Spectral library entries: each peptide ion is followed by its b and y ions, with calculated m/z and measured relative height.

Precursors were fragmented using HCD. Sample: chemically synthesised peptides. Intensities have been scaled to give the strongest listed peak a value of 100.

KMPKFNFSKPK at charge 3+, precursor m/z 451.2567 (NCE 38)
<pre>
147.113 <37.2> [y1]
244.166 <100.0> [y2]
260.143 <6.7> [b2]
357.195 <6.4> [b3]
372.261 <15.2> [y3]
434.240 <1.2> [y7++]
459.293 <17.4> [y4]
498.287 <9.9> [y8++]
546.814 <12.7> [y9++]
606.361 <21.0> [y5]
632.359 <2.1> [b5]
720.404 <15.7> [y6]
867.472 <35.9> [y7]
980.502 <2.6> [b8]
995.567 <11.7> [y8]
1092.620 <2.7> [y9]
</pre>

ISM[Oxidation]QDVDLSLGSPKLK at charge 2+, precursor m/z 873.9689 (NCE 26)
<pre>
147.113 <14.0> [y1]
260.197 <16.1> [y2]
348.159 <5.6> [b3]
476.217 <15.9> [b4]
485.345 <69.0> [y4]
572.377 <21.3> [y5]
591.244 <32.5> [b5]
629.398 <68.2> [y6]
690.313 <25.8> [b6]
700.393 <6.9> [y13++]
744.374 <4.0> [b14++]
773.911 <95.7> [y14++]
800.916 <6.3> [b15++]
805.340 <37.9> [b7]
817.427 <100.0> [y15++]
829.514 <85.1> [y8]
918.424 <20.6> [b8]
942.598 <70.6> [y9]
1057.625 <90.0> [y10]
1156.694 <49.0> [y11]
1271.721 <38.6> [y12]
1399.779 <30.1> [y13]
</pre>

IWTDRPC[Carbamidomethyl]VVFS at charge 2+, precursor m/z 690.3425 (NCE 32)
<pre>
253.118 <66.0> [y2]
300.171 <33.3> [b2]
465.219 <20.2> [b7++]
514.753 <15.1> [b8++]
864.440 <9.1> [y7]
929.430 <14.8> [b7]
979.467 <14.6> [y8]
1028.498 <56.0> [b8]
1080.514 <100.0> [y9]
1127.567 <95.4> [b9]
1266.594 <12.7> [y10]
</pre>

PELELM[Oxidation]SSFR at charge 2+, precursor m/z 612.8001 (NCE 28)
<pre>
175.119 <13.7> [y1]
227.103 <100.0> [b2]
322.187 <6.8> [y2]
340.187 <31.6> [b3]
378.689 <3.1> [y6++]
409.219 <5.7> [y3]
469.229 <26.3> [b4]
496.251 <21.0> [y4]
499.752 <7.1> [y8++]
582.313 <10.2> [b5]
643.287 <26.8> [y5]
756.371 <34.5> [y6]
885.413 <42.8> [y7]
998.498 <61.8> [y8]
1127.540 <19.8> [y9]
</pre>

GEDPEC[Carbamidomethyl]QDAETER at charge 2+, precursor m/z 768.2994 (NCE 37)
<pre>
175.119 <32.5> [y1]
187.071 <31.1> [b2]
302.098 <10.9> [b3]
405.209 <29.3> [y3]
534.252 <23.5> [y4]
605.289 <65.1> [y5]
617.754 <18.1> [y10++]
720.316 <41.7> [y6]
848.374 <41.0> [y7]
1008.405 <100.0> [y8]
1137.448 <43.1> [y9]
1234.500 <35.4> [y10]
</pre>

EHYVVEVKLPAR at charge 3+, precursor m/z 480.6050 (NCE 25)
<pre>
172.108 <1.6> [y3++]
175.119 <5.7> [y1]
228.650 <5.1> [y4++]
267.109 <36.2> [b2]
292.698 <11.0> [y5++]
342.232 <52.9> [y6++]
343.209 <66.6> [y3]
406.753 <5.9> [y7++]
430.172 <11.2> [b3]
456.287 <81.7> [y8++]
456.293 <81.7> [y4]
505.821 <27.0> [y9++]
529.241 <8.9> [b4]
549.303 <2.9> [b9++]
584.388 <27.2> [y5]
587.353 <100.0> [y10++]
628.309 <11.7> [b5]
655.883 <1.4> [y11++]
683.456 <9.5> [y6]
757.352 <25.2> [b6]
812.499 <6.0> [y7]
856.420 <12.7> [b7]
911.567 <6.1> [y8]
984.515 <1.0> [b8]
</pre>

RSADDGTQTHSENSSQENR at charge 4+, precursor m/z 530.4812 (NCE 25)
<pre>
273.635 <9.6> [y4++]
289.162 <13.2> [y2]
317.151 <10.7> [y5++]
352.154 <11.3> [b7++]
360.667 <6.8> [y6++]
418.204 <56.4> [y3]
430.204 <6.3> [b4]
467.199 <4.9> [b13+++]
496.210 <21.2> [b14+++]
506.557 <2.1> [y13+++]
535.237 <3.2> [b10++]
545.231 <6.5> [b5]
546.263 <100.0> [y4]
594.255 <2.3> [y10++]
602.249 <10.8> [y16+++]
602.253 <10.8> [b6]
633.295 <25.3> [y5]
643.274 <20.9> [b12++]
644.779 <7.7> [y11++]
700.295 <72.0> [b13++]
703.301 <4.3> [b7]
708.809 <6.4> [y12++]
720.327 <5.5> [y6]
743.811 <49.8> [b14++]
787.327 <11.0> [b15++]
787.843 <10.7> [y14++]
851.357 <3.3> [b16++]
</pre>

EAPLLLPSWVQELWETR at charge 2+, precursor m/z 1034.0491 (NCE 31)
<pre>
175.119 <4.3> [y1]
201.087 <4.0> [b2]
276.167 <7.8> [y2]
298.140 <6.1> [b3]
405.209 <2.9> [y3]
411.224 <11.7> [b4]
524.308 <21.3> [b5]
591.289 <4.6> [y4]
637.392 <9.4> [b6]
704.373 <4.8> [y5]
715.857 <3.4> [y11++]
772.399 <0.9> [y12++]
833.415 <2.7> [y6]
961.474 <6.1> [y7]
1060.542 <8.3> [y8]
1246.621 <2.6> [y9]
1333.654 <3.8> [y10]
1430.706 <100.0> [y11]
1543.790 <16.5> [y12]
1656.874 <2.8> [y13]
</pre>

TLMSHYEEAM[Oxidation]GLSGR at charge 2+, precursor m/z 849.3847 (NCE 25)
<pre>
215.139 <12.4> [b2]
570.270 <12.6> [b5]
633.283 <69.2> [y11++]
676.799 <73.9> [y12++]
707.350 <17.2> [y7]
733.334 <21.9> [b6]
742.319 <100.0> [y13++]
965.436 <15.4> [y9]
1128.499 <62.2> [y10]
1209.491 <13.0> [b10]
</pre>

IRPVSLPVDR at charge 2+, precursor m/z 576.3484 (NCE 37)
<pre>
175.119 <66.3> [y1]
270.192 <31.9> [b2]
290.146 <2.7> [y2]
333.719 <0.3> [b6++]
367.245 <0.4> [b3]
382.245 <1.6> [b7++]
389.214 <0.3> [y3]
441.756 <6.9> [y8++]
466.314 <1.7> [b4]
486.267 <15.1> [y4]
519.806 <6.2> [y9++]
553.346 <7.6> [b5]
599.351 <4.4> [y5]
666.430 <23.0> [b6]
686.383 <20.3> [y6]
785.452 <7.2> [y7]
862.551 <4.0> [b8]
882.504 <100.0> [y8]
977.578 <25.9> [b9]
</pre>